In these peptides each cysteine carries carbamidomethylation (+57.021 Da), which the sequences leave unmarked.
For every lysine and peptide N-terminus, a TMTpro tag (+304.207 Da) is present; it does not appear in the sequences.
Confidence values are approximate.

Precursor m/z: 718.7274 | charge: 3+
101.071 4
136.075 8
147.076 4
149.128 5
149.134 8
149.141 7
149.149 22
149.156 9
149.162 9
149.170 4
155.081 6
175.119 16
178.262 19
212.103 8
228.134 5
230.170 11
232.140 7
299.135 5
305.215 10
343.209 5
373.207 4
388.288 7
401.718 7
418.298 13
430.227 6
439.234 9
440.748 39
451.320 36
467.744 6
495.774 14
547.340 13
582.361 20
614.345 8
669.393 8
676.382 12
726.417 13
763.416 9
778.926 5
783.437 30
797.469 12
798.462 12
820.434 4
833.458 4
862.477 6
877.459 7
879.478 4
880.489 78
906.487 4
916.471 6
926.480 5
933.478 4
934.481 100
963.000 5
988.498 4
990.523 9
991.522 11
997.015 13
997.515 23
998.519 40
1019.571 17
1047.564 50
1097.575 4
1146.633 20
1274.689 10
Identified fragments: Imm-Q = 101.07 | int PG = 155.08 | int PGG = 212.10 | int VQ = 228.13 | int PGGS = 299.14 | cleaved tag = 305.22 | b1 = 418.30 | y6^2+ = 440.75 | y1 = 451.32 | y7-H2O^2+ = 495.77 | b2 = 547.34 | y2 = 582.36 | y3 = 669.39 | b3 = 676.38 | y4 = 726.42 | b4 = 763.42 | y5 = 783.44 | b5 = 820.43 | y6-H2O = 862.48 | b6 = 877.46 | y6 = 880.49 | a7 = 906.49 | b7-H2O = 916.47 | b7 = 934.48 | y7-NH3 = 991.52 | a8 = 1019.57 | b8 = 1047.56 | b9 = 1146.63 | b10 = 1274.69
Shortlist:
- LEESGGGLVQPGGSMK (0.85)
- IEESGGGLVQPGGSMK (0.10)
The sequence fits with Ile and with Leu.
Modified residues: only the fixed ones; Chemical formula: C80[13C]14H158N20[15N]4O30S; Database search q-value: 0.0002; Measured neutral mass: 2153.160 Da

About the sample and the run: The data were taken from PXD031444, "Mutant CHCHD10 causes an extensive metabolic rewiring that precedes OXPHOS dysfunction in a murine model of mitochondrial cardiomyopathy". The analysed material came from Mus musculus. Experimental condition: material: heart. Enzyme used for proteolysis: trypsin. Instrument used: Orbitrap Fusion Lumos. Fragmentation used: HCD.